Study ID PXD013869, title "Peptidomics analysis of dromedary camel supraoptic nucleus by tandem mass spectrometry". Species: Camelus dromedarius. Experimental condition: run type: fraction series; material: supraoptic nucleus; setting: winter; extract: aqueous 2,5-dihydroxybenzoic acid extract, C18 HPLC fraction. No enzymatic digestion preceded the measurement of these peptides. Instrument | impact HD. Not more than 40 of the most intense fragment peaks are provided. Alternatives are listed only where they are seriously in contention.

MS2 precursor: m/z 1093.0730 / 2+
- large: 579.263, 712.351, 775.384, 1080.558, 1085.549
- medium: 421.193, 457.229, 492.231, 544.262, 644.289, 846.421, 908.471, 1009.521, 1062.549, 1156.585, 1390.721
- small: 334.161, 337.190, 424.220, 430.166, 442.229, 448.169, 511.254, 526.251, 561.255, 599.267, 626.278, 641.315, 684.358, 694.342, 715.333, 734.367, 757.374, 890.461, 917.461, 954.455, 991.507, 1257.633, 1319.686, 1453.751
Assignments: [(334.161, "y3"), (421.193, "y4"), (492.231, "y5"), (954.455, "b9"), (734.367, "b7-H2O")]
Best match: HGRRASSDSLKSINLAASVES
Confidence in the match: 60%
Other contenders: none